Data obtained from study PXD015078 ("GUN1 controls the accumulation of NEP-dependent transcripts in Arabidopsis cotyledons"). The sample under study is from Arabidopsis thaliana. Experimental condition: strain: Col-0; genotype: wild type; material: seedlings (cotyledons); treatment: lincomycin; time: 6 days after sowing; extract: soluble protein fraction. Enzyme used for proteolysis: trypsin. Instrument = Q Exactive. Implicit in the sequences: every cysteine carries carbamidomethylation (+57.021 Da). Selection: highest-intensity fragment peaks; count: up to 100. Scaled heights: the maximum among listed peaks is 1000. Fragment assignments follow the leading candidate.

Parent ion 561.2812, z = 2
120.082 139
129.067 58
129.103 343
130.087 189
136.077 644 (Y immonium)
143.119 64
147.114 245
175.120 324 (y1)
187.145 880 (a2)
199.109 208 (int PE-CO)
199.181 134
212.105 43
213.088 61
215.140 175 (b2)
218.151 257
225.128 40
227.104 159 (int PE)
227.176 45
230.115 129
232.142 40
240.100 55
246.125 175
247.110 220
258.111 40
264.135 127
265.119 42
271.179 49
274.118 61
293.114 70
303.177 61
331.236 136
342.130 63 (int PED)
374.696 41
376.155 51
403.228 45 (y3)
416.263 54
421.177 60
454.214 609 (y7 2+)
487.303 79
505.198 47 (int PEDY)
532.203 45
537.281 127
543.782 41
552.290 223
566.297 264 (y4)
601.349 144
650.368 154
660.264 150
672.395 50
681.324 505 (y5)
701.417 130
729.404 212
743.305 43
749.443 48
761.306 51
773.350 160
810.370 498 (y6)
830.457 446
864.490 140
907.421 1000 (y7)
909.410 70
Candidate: TLPEDYVER (confidence 0.99)
Chemical formula: C49H76N12O18
Monoisotopic mass: 1120.5401 Da
Bonds covered: 6 of 8
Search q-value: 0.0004